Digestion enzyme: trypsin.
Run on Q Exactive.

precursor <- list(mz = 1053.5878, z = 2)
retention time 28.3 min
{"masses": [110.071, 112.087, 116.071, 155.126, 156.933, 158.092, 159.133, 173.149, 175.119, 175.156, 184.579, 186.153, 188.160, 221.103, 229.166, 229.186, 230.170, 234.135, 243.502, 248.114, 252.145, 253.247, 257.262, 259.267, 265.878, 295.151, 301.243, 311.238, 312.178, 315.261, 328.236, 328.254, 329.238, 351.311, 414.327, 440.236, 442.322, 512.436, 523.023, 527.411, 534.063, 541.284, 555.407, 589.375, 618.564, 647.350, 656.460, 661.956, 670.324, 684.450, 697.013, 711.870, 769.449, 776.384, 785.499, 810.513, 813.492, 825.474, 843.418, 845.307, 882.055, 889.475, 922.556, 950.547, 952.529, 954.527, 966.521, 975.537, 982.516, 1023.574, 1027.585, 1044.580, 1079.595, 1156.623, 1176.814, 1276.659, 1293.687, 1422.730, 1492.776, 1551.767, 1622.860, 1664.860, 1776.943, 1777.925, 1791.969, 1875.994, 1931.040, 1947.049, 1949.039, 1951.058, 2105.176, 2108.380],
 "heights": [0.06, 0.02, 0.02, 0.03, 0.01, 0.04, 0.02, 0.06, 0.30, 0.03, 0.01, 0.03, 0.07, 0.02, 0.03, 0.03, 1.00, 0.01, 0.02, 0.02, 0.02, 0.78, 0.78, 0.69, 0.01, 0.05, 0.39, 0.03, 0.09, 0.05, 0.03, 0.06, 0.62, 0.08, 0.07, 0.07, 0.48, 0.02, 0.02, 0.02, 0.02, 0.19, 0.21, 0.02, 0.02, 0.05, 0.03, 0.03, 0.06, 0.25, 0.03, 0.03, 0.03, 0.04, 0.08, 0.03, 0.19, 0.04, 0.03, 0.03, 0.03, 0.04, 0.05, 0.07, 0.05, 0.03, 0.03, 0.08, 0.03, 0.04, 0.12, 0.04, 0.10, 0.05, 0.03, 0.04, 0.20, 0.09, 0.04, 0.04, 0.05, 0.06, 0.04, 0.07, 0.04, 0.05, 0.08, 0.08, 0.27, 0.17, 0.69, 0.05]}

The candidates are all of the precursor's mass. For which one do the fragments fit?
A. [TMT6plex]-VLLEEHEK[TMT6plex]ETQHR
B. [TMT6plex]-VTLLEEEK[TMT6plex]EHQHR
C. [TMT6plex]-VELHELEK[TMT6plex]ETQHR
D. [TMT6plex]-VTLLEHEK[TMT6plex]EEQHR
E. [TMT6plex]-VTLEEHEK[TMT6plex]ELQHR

Best fit: A

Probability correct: 0.99
What each peak is: 110.071 [imm. H], 112.087 [imm. R-NH3], 158.092 [y1-NH3], 175.119 [y1], 230.170 [intact tag], 295.151 [y2-NH3], 301.243 [a1], 312.178 [y2], 329.238 [b1], 414.327 [a2], 440.236 [y3], 442.322 [b2], 527.411 [a3], 541.284 [y4], 555.407 [b3], 647.350 [y8^2], 670.324 [y5], 684.450 [b4], 711.870 [y9^2], 776.384 [y10^2], 785.499 [a5], 813.492 [b5], 889.475 [y12^2], 922.556 [a6], 950.547 [b6], 966.521 [b12^2], 1027.585 [y6], 1044.580 [p-H2O^2], 1079.595 [b7], 1156.623 [y7], 1276.659 [y8-NH3], 1293.687 [y8], 1422.730 [y9], 1551.767 [y10], 1664.860 [y11], 1777.925 [y12]